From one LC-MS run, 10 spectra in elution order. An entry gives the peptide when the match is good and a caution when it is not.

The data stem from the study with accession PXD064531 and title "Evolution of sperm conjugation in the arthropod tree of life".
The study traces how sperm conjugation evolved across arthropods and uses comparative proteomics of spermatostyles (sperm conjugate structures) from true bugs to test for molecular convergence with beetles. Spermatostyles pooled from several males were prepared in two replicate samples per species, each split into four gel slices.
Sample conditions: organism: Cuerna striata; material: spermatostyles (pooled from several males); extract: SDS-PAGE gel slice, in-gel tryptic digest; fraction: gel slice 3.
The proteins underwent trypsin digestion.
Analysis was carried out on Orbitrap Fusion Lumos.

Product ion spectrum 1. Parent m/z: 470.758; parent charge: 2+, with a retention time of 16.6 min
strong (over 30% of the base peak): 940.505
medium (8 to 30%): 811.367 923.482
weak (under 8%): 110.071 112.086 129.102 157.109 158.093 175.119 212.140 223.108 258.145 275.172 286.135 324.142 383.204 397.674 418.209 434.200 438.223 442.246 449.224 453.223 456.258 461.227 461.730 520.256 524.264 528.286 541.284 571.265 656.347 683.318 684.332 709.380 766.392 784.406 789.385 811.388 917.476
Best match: RQQGAPAGR, probability 90%
PTMs: none; Chemical formula: C37H65N17O12; Protein: Uncharacterized protein (g.35887, A0A1B6EU21); Residues whose order the peaks leave open: G4-A5, P6-A7
Explained peaks:
- 112.086: immonium R-NH3
- 157.109: y1-H2O
- 158.093: y1-NH3
- 175.119: y1
- 383.204: y4-NH3
- 453.223: b4-NH3
- 528.286: y6
- 541.284: b5
- 656.347: y7
- 709.380: b7
- 766.392: b8
- 784.406: y8
- 940.505: precursor

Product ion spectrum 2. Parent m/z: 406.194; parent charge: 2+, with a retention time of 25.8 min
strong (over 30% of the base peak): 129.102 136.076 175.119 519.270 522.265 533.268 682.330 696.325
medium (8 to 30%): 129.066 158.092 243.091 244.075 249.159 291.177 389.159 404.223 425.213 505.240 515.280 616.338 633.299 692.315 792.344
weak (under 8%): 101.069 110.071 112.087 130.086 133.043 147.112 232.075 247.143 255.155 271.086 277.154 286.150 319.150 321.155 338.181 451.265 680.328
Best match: MTAM(ox)SVR, probability 75%; alternatively M(ox)TAMSVR, probability 15%
These differ only in where the modification sits.
Explained peaks (top candidate):
- 112.087: immonium R-NH3
- 158.092: y1-NH3
- 175.119: y1
- 616.338: y6-CH4SO
- 680.328: y6

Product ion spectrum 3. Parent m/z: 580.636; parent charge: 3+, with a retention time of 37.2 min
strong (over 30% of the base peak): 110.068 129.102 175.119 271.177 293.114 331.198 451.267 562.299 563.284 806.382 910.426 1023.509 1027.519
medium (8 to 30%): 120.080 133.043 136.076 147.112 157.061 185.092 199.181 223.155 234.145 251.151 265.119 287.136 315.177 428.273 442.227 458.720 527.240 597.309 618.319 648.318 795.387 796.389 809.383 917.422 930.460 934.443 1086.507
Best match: DPSSVVKPPKGDEASAR, probability 60%
Explained peaks:
- 175.119: y1
- 185.092: a2
- 315.177: y3-H2O
- 930.460: y9
- 1027.519: y10

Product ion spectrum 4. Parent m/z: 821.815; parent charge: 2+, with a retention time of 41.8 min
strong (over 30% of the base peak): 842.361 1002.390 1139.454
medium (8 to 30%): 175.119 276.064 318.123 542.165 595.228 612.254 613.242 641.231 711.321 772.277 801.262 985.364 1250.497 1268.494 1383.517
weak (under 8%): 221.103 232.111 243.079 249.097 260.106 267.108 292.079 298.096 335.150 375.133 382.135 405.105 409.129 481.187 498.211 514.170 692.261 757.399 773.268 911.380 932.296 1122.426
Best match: VC(cam)DEHC(cam)MVNYC(cam)R, probability 99%
PTMs: carbamidomethylation on C2, carbamidomethylation on C6 and carbamidomethylation on C11; Chemical formula: C64H99N21O22S4; Residues whose order the peaks leave open: none
Explained peaks:
- 175.119: y1
- 232.111: a2
- 249.097: internal-EH-H2O
- 260.106: b2
- 267.108: internal-EH
- 276.064: internal-C(cam)D
- 292.079: internal-C(cam)M
- 298.096: internal-HC(cam)
- 318.123: y2-NH3
- 335.150: y2
- 375.133: b3
- 382.135: internal-DEH
- 405.105: internal-C(cam)DE
- 481.187: y3-NH3
- 498.211: y3
- 542.165: internal-C(cam)DEH
- 595.228: y4-NH3
- 612.254: y4
- 613.242: a5
- 641.231: b5
- 692.261: y10^2
- 711.321: y5
- 772.277: y11^2
- 773.268: a6
- 801.262: b6
- 842.361: y6
- 932.296: b7
- 985.364: y7-NH3
- 1002.390: y7
- 1122.426: y8-NH3
- 1139.454: y8
- 1268.494: y9
- 1383.517: y10

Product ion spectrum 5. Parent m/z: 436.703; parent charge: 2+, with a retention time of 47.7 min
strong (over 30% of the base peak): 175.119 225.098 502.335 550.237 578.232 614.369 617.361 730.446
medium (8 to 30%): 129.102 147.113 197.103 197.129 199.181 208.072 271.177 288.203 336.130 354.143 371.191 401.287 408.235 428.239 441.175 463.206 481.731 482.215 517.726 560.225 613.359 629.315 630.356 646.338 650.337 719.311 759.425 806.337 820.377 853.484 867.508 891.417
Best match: SAM(ox)FC(cam)LK, probability 60%
Explained peaks:
- 129.102: y1-H2O
- 147.113: y1
- 650.337: y5-CH4SO
Likely co-fragmented peptide: SHESHLDTLLR (3+, m/z 436.56): y1 175.119, b2 225.098, y2 288.203, b3 354.143, y3 401.287, b4 441.175, y4 502.335, b5 578.232, y5 617.361, y6 730.446, b7 806.337, y7 867.508

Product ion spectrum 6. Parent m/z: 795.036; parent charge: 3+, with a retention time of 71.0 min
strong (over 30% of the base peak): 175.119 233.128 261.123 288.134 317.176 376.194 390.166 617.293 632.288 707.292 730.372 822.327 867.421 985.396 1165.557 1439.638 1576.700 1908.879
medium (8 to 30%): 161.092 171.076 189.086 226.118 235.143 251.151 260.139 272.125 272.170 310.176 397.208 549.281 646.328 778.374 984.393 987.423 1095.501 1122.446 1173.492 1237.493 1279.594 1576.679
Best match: TSTWFALHC(cam)NPSNHLGYSYK, probability 99%
PTMs: carbamidomethylation on C9; Chemical formula: C108H151N29O31S; Protein: PPIase cyclophilin-type domain-containing protein (g.31819, A0A1B6GAN2); Residues whose order the peaks leave open: T1-S2, T3-L7, P11-N13, G16-Y17, Y19-K20
Explained peaks:
- 161.092: a2
- 171.076: b2-H2O
- 189.086: b2
- 272.125: b3-H2O
- 310.176: y2
- 397.208: y3
- 617.293: y5
- 730.372: y6
- 867.421: y7
- 1165.557: y10
- 1279.594: y11
- 1439.638: y12
- 1576.700: y13

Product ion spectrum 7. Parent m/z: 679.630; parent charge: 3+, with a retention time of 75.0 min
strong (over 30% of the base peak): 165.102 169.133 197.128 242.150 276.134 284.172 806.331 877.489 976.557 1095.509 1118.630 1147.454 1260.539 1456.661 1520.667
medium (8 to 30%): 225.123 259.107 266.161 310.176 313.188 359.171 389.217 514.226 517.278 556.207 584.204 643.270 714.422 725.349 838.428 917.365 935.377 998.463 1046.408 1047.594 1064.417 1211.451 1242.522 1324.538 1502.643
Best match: SM(ox)EGYPFNPC(cam)LSEAQYK, probability 90%
PTMs: oxidation on M2 and carbamidomethylation on C10; Chemical formula: C89H129N21O30S2; Protein: arginine kinase (g.35283, A0A1B6EIN3); Residues whose order the peaks leave open: S1-Y5, P6-N8, S12-Q15, Y16-K17
Explained peaks:
- 310.176: y2
- 556.207: a5
- 584.204: b5
- 725.349: y6
- 838.428: y7
- 998.463: y8
- 1095.509: y9
Likely co-fragmented peptide: FQLQPVLM(ox)EEYEDDHK (3+, m/z 679.65): b2 276.134, y2 284.172, b3 389.217, y4 514.226, b4 517.278, y5 643.270, y6 806.331, y7 935.377, y8 1064.417, y9 1211.451, y10 1324.538, y12 1520.667

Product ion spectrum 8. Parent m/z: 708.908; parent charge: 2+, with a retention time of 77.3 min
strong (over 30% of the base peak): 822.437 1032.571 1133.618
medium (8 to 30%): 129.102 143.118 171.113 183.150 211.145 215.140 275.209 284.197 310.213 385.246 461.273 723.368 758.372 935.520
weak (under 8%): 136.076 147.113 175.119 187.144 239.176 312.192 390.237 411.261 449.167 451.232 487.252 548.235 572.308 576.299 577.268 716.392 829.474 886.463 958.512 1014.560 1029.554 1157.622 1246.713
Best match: GLITPIVFDADKK, probability 99%
PTMs: none; Chemical formula: C66H109N15O19; Protein: Acetyltransferase component of pyruvate dehydrogenase complex (g.26865, A0A1B6FFH6); Residues whose order the peaks leave open: G1-L2
Explained peaks:
- 129.102: y1-H2O
- 143.118: a2
- 147.113: y1
- 171.113: b2
- 183.150: internal-PI-CO
- 187.144: internal-IT-CO
- 211.145: internal-PI
- 215.140: internal-IT
- 275.209: y2
- 284.197: b3
- 310.213: internal-PIV
- 312.192: internal-ITP
- 385.246: b4
- 390.237: y3
- 411.261: internal-TPIV
- 449.167: internal-FDAD
- 461.273: y4
- 572.308: internal-PIVFD
- 576.299: y5
- 723.368: y6
- 822.437: y7
- 935.520: y8
- 1014.560: y9-H2O
- 1032.571: y9
- 1133.618: y10
- 1246.713: y11

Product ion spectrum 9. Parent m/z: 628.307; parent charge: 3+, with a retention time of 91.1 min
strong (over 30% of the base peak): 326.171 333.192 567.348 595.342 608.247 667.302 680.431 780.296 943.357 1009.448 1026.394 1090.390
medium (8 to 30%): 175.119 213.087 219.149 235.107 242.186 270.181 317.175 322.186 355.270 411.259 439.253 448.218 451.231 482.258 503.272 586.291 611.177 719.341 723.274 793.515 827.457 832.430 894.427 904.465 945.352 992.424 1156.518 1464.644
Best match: IKIPDLIM(ox)YGDC(cam)DWK, probability 99%
PTMs: oxidation on M8 and carbamidomethylation on C12; Chemical formula: C85H131N19O25S2; Protein: Cytosol aminopeptidase (g.25466, A0A1B6F785); Residues whose order the peaks leave open: I1-K2, P4-D5, W14-K15
Explained peaks:
- 213.087: internal-PD
- 242.186: b2
- 326.171: internal-IPD
- 333.192: y2
- 355.270: b3
- 439.253: internal-IPDL
- 448.218: y3
- 567.348: b5
- 586.291: internal-PDLIM(ox)
- 608.247: y4
- 680.431: b6
- 723.274: y5
- 780.296: y6
- 793.515: b7
- 943.357: y7
- 1026.394: y8-CH4SO
- 1090.390: y8
- 1464.644: y12-CH4SO

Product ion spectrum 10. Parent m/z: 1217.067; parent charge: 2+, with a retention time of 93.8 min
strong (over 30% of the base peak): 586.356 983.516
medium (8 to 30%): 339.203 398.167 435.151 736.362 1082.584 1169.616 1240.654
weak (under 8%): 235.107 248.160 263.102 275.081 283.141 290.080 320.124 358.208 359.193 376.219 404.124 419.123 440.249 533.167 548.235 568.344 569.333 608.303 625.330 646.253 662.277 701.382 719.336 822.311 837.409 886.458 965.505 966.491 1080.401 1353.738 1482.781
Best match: DFGDINC(cam)EELASVPGQDPLQTK, probability 99%
PTMs: carbamidomethylation on C7; Chemical formula: C103H161N27O39S; Protein: Arginase (g.10893, A0A1B6FU74); Residues whose order the peaks leave open: D1-F2, G15-Q16, P18-L19, T21-K22
Explained peaks:
- 235.107: a2
- 248.160: y2
- 263.102: b2
- 275.081: internal-NC(cam)
- 283.141: internal-PGQ
- 290.080: internal-C(cam)E
- 320.124: b3
- 339.203: internal-PLQ
- 358.208: y3-H2O
- 359.193: y3-NH3
- 376.219: y3
- 398.167: internal-PGQD
- 404.124: internal-NC(cam)E
- 419.123: internal-C(cam)EE
- 435.151: b4
- 440.249: internal-PLQT
- 533.167: internal-NC(cam)EE
- 548.235: b5
- 568.344: y5-H2O
- 569.333: y5-NH3
- 586.356: y5
- 608.303: internal-PGQDPL
- 662.277: b6
- 701.382: y6
- 822.311: b7
- 886.458: y8
- 965.505: y9-H2O
- 966.491: y9-NH3
- 983.516: y9
- 1080.401: b9
- 1082.584: y10
- 1169.616: y11
- 1240.654: y12
- 1353.738: y13
- 1482.781: y14